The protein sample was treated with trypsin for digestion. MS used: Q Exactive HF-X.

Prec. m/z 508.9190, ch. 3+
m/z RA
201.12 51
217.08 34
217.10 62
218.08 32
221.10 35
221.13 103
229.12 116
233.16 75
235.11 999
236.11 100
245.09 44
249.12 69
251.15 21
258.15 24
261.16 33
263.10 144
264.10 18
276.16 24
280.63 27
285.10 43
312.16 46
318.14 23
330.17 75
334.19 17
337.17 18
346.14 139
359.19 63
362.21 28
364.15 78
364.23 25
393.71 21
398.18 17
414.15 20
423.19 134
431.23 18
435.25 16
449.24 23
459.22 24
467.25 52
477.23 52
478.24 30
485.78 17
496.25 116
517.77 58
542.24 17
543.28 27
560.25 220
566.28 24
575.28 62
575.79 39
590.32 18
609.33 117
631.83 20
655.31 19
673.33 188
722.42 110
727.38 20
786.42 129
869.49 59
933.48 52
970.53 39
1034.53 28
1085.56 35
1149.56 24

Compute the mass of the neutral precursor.
1523.735 Da, obtained as 3 × (m/z − 1.00728).

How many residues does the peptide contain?
Peptide length = 12 residues.

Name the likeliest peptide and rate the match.
DFIDTFLLHM[Oxidation]EK
Conf.: 0.99

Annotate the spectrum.
235.11 a2, 560.25 y4, 673.33 y5, 263.10 b2, 346.14 DTF-H2O internal, 423.19 y3, 786.42 y6, 229.12 ID internal, 496.25 y4-CH4SO, 722.42 y6-CH4SO, 364.15 DTF internal, 359.19 y3-CH4SO, 575.28 y9(2+), 869.49 y7-CH4SO, 517.77 y8(2+), 933.48 y7, 467.25 y7(2+), 477.23 FIDT internal, 245.09 b2-H2O, 285.10 HM[Oxidation] internal, 970.53 y8-CH4SO, 1085.56 y9-CH4SO, 217.08 DT internal, 261.16 FI internal, 362.21 TFL internal, 1034.53 y8, 280.63 y4(2+), 543.28 y9-CH4SO(2+), 566.28 y9-H2O(2+), 1149.56 y9, 258.15 y2-H2O, 276.16 y2, 393.71 y6(2+), 251.15 LH internal, 631.83 y10(2+), 337.17 y5(2+), 542.24 y4-H2O, 435.25 y7-CH4SO(2+)